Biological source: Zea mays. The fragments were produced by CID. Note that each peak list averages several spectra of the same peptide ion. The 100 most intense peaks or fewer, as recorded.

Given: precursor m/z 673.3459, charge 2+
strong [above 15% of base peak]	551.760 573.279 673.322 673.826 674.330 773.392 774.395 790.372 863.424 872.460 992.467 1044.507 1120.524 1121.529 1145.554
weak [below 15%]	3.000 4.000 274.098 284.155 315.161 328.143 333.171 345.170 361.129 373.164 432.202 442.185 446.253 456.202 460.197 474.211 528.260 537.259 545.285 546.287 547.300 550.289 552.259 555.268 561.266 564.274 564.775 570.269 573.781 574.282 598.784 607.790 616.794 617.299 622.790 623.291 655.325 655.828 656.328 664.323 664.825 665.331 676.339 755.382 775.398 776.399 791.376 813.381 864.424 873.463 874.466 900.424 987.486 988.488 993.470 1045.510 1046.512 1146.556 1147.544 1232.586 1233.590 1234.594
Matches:
- ISTGDVPETIEGK, firm
Elemental formula: C57H96N14O23; Calculated mass: 1344.6773 Da; Explained intensity: 56%
Peak annotations: 333.17: y3 +EGK, 446.25: y4 +I, 547.30: y5 +T, 676.34: y6 +E, 773.39: y7 +P, 872.46: y8 +V, 987.49: y9 +D, 1044.51: y10 +G, 1145.55: y11 +T, 1232.59: y12 +S, 616.79: y12++, 474.21: b5, 573.28: b6 +V, 900.42: b9 +PET, 315.16: y3-H2O, 755.38: y7-H2O, 564.27: y11-H2O++, 607.79: y12-H2O++, 284.16: b3-H2O, 456.20: b5-H2O, 555.27: b6-H2O, 545.29: a6, 664.32: precursor-H2O++, 274.10: int(TGD), 328.14: int(PET), 361.13: int(STGD), 373.16: int(TGDV), 570.27: int(PETIE), 546.29: a6 isotope, 564.78: y11-H2O++ isotope, 574.28: b6 isotope, 664.83: precursor-H2O++ isotope, 665.33: precursor-H2O++ 2nd isotope, 774.40: y7 isotope, 775.40: y7 2nd isotope, 776.40: y7 3rd isotope, 873.46: y8 isotope, 874.47: y8 2nd isotope, 988.49: y9 isotope, 1045.51: y10 isotope, 1046.51: y10 2nd isotope, 1146.56: y11 isotope, 1147.54: y11 2nd isotope, 1233.59: y12 isotope, 1234.59: y12 2nd isotope